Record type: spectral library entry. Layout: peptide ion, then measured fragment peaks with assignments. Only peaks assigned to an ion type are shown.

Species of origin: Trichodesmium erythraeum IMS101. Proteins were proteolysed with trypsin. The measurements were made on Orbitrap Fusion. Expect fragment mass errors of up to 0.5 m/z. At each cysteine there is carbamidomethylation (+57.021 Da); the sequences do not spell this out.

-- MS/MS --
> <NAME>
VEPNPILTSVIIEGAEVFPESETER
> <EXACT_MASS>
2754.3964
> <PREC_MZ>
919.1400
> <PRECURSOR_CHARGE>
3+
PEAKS
m/z: 847.3; Int: 100 "y7+",
m/z: 994.4; Int: 53 "y8+",
m/z: 848.3; Int: 48 "y7+ 13C",
m/z: 995.3; Int: 39 "y8+ 13C",
m/z: 1093.4; Int: 31 "y9+",
m/z: 621.1; Int: 25 "y5+",
m/z: 201.0; Int: 25 "a2+",
m/z: 1293.4; Int: 21 "y11+",
m/z: 1094.3; Int: 20 "y9+ 13C",
m/z: 1222.4; Int: 18 "y10+",
m/z: 1163.6; Int: 14 "b11+",
m/z: 175.0; Int: 13 "y1+",
m/z: 750.3; Int: 12 "y6+",
m/z: 1350.4; Int: 12 "y12+",
m/z: 422.2; Int: 12 "b4-H2O+",
m/z: 387.1; Int: 10 "y3-H2O+",
m/z: 405.2; Int: 9 "y3+",
m/z: 763.4; Int: 9 "b7+",
m/z: 534.1; Int: 8 "y4+"
Certainty: near certain, 99%

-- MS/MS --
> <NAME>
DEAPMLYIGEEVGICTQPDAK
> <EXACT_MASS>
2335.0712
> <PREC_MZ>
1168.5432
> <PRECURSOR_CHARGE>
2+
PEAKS
m/z: 430.1; Int: 100 "y4+",
m/z: 1404.4; Int: 71 "b13+",
m/z: 413.1; Int: 47 "b4+",
m/z: 989.3; Int: 45 "y9+",
m/z: 218.1; Int: 42 "y2+",
m/z: 820.3; Int: 36 "b7+",
m/z: 819.3; Int: 36 "y7+",
m/z: 541.2; Int: 32 "y5-NH3+",
m/z: 1088.5; Int: 31 "y10+",
m/z: 245.0; Int: 21 "b2+",
m/z: 136.0; Int: 20 "imm. Y",
m/z: 1089.5; Int: 19 "y10+ 13C",
m/z: 288.0; Int: 19 "a3+"
Certainty: near certain, 98%

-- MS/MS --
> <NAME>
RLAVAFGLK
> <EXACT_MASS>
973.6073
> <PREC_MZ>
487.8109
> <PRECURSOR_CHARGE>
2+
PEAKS
m/z: 715.3; Int: 100 "b7+",
m/z: 268.1; Int: 41 "y5++",
m/z: 147.1; Int: 38 "y1+",
m/z: 511.2; Int: 37 "b5+",
m/z: 716.3; Int: 36 "b7+ 13C",
m/z: 129.1; Int: 26 "a1+",
m/z: 828.4; Int: 23 "b8+",
m/z: 687.3; Int: 21 "a7+ or y7-H2O+",
m/z: 630.3; Int: 16 "a6+",
m/z: 829.4; Int: 13 "b8+ 13C",
m/z: 440.2; Int: 13 "b4+",
m/z: 317.2; Int: 13 "y3+",
m/z: 698.3; Int: 10 "b7-NH3+",
m/z: 512.3; Int: 10 "b5+ 13C",
m/z: 412.2; Int: 10 "a4+",
m/z: 260.2; Int: 9 "y2+",
m/z: 483.2; Int: 9 "a5+",
m/z: 341.1; Int: 7 "b3+"
Certainty: near certain, 99%

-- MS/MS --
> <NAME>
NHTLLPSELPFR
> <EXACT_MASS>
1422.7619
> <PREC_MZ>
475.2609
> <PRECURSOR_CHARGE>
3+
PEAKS
m/z: 419.2; Int: 100 "y3+",
m/z: 579.2; Int: 51 "b5+",
m/z: 466.2; Int: 45 "b4+",
m/z: 748.3; Int: 42 "y6+",
m/z: 532.2; Int: 41 "y4+",
m/z: 448.2; Int: 40 "b4-H2O+",
m/z: 420.2; Int: 37 "y3+ 13C",
m/z: 252.1; Int: 34 "b2+",
m/z: 353.1; Int: 32 "b3+",
m/z: 402.2; Int: 30 "y3-NH3+",
m/z: 175.1; Int: 27 "y1+",
m/z: 580.3; Int: 25 "b5+ 13C",
m/z: 335.1; Int: 23 "b3-H2O+",
m/z: 845.3; Int: 19 "y7+",
m/z: 661.3; Int: 18 "y5+",
m/z: 467.1; Int: 15 "b4+ 13C",
m/z: 322.1; Int: 14 "y2+",
m/z: 235.1; Int: 12 "b2-NH3+",
m/z: 562.2; Int: 11 "b5-NH3+",
m/z: 210.2; Int: 11 "y3++",
m/z: 403.2; Int: 10 "y3-NH3+ 13C",
m/z: 401.2; Int: 10 "y3-H2O+",
m/z: 561.3; Int: 9 "b5-H2O+",
m/z: 157.1; Int: 7 "y1-H2O+",
m/z: 354.1; Int: 7 "b3+ 13C"
Certainty: near certain, 99%

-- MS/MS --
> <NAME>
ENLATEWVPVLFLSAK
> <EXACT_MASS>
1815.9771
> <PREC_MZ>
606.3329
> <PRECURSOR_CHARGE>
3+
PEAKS
m/z: 874.4; Int: 100 "y8+",
m/z: 159.0; Int: 73 "imm. W",
m/z: 437.8; Int: 59 "y8++",
m/z: 678.3; Int: 53 "y6+",
m/z: 565.2; Int: 46 "y5+",
m/z: 410.1; Int: 41 "b4-H2O+",
m/z: 875.5; Int: 34 "y8+ 13C",
m/z: 679.4; Int: 31 "y6+ 13C",
m/z: 305.1; Int: 28 "y3+",
m/z: 640.1; Int: 22 "b6-H2O+",
m/z: 357.0; Int: 20 "b3+",
m/z: 511.1; Int: 20 "b5-H2O+",
m/z: 529.2; Int: 18 "b5+",
m/z: 428.2; Int: 18 "b4+",
m/z: 777.4; Int: 17 "y7+",
m/z: 244.1; Int: 17 "b2+"
Certainty: near certain, 99%